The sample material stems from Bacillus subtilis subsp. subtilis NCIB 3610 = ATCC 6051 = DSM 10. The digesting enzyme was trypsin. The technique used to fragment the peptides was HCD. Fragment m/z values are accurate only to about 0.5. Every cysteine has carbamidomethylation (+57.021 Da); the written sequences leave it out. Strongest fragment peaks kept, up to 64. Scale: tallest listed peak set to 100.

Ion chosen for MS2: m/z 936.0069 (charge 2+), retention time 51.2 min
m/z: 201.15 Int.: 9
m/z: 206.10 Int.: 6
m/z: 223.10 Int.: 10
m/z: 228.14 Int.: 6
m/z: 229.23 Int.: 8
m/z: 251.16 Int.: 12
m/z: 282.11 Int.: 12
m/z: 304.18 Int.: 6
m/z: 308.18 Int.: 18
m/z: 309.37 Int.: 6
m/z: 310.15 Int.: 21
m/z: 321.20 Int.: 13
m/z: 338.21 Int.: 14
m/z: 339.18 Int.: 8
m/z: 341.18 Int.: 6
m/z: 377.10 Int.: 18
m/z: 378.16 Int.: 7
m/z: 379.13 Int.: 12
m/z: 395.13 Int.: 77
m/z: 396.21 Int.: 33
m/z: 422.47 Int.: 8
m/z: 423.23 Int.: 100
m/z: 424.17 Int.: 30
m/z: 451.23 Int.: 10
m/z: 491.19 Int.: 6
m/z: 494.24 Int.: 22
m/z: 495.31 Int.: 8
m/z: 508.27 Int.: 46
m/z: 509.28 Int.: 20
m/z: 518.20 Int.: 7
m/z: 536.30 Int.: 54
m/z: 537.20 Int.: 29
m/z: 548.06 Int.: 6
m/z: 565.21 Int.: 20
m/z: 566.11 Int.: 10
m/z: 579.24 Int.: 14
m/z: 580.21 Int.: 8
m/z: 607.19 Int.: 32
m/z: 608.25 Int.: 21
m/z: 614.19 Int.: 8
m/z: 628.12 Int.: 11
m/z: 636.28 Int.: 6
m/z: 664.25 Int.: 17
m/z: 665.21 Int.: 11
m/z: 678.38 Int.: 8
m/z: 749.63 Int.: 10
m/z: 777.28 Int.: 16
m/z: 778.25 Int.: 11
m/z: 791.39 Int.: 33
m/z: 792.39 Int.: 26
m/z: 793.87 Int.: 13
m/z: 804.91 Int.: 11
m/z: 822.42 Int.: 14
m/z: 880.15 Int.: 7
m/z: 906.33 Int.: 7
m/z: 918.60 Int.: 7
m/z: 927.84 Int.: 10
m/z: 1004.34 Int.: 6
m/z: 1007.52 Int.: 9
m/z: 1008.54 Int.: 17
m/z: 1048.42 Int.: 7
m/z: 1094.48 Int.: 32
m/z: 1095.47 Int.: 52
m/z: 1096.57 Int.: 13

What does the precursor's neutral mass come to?
1869.999 Da = 2 × (m/z − 1.00728).

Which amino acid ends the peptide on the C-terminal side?
Arginine, written R.

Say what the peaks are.
a2 201.15; y2 338.21; a4 395.13; b4 423.23; b4 M+1 424.17; y3 451.23; a5 508.27; b5-H2O 518.20; b5 536.30; y4 565.21; y4 M+1 566.11; a6 579.24; b6 607.19; a7 636.28; b7 664.25; y5 678.38; b8 777.28; y6 791.39; y7 906.33; y8 1007.52; y9 1094.48

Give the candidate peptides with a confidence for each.
- IDGHLAGLSTDLINIYR (almost certain, 99%)

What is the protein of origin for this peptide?
Adenine deaminase (adeC, P39761), residues 197 to 213.

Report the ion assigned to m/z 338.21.
The peak at m/z 338.21 belongs to y2, i.e. the last 2 residues (YR), charge 1+.